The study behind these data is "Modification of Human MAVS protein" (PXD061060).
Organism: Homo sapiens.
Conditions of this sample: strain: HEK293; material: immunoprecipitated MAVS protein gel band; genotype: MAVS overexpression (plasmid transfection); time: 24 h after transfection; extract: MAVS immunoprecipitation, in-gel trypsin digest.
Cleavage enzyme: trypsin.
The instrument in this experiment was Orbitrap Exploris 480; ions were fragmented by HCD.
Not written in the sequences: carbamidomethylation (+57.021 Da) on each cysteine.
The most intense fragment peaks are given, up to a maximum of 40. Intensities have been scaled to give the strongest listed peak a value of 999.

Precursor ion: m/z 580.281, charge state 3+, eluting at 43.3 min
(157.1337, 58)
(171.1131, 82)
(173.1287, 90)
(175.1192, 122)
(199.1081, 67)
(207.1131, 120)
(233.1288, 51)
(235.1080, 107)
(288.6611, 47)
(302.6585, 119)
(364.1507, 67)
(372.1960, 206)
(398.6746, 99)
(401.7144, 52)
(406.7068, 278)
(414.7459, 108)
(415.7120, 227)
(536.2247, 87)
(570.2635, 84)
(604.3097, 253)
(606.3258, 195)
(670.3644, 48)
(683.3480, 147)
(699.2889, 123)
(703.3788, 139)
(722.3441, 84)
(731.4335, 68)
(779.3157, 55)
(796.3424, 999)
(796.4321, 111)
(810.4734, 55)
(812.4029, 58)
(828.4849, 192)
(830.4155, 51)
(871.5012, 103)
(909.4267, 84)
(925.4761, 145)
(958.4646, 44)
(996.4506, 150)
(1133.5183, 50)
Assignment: PPTPAAAHSIPYNSCR (0.99)
Formula: C75H115N23O23S; Theoretical neutral mass: 1737.8257 Da; Intensity explained: 58%; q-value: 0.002; Protein match: Mitochondrial antiviral-signaling protein (MAVS, Q7Z434); Residues: 119-134; Protein's organism: Homo sapiens; Peptide ends: one end was not made by the enzyme; Order taken from the database: P1-T3, P4-A7, N13-C15
Peaks accounted for:
  171.1131 int(PT-CO)
  175.1192 y1+
  199.1081 int(PT)
  372.1960 b8++
  398.6746 y6++
  406.7068 b9-H2O++
  415.7120 b9++
  536.2247 y4+
  606.3258 b7+
  699.2889 y5+
  722.3441 y13++
  779.3157 y6-NH3+
  796.3424 y6+
  812.4029 b9-H2O+
  830.4155 b9+
  909.4267 y7+
  996.4506 y8+
  1133.5183 y9+